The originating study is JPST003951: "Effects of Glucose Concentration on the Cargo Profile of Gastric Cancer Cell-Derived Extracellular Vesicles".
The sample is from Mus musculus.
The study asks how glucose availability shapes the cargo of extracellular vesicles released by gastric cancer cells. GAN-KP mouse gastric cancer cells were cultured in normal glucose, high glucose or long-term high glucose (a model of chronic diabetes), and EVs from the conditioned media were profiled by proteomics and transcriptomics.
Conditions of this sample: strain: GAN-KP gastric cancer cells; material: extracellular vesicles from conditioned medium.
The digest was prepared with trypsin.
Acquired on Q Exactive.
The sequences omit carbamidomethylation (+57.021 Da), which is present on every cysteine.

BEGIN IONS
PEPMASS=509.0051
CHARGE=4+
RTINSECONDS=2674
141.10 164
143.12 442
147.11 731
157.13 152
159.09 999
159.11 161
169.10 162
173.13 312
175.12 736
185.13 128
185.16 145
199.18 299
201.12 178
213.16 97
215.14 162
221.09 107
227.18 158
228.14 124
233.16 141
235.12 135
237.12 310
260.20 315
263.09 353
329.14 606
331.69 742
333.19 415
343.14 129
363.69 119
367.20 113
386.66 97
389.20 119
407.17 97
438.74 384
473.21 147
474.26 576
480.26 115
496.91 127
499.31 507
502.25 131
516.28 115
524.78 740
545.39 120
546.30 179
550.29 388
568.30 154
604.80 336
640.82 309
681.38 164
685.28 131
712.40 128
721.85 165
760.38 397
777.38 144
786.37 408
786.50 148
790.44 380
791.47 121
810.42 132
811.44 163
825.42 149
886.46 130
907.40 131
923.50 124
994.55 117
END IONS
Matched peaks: y1 175.12; b2 221.09; y5++ 331.69; y6++ 389.20; y7++ 438.74; y8++ 474.26; y9++ 524.78; y10++ 604.80; y12++ 721.85; y6-NH3 760.38; y13-H2O++ 777.38; y13++ 786.37; b7 825.42
Candidate: YGIKEYACTAVDMISRR (confidence 99%)
Mods: only the fixed ones | Error: +2.1 ppm | Matched intensity: 30% | Backbone bonds with an ion: 10 of 16 | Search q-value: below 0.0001 | Neutral mass: 2031.991 Da | Stretches of unproven order: Y1-G2, I3-K4, Y6-A7, M13-R16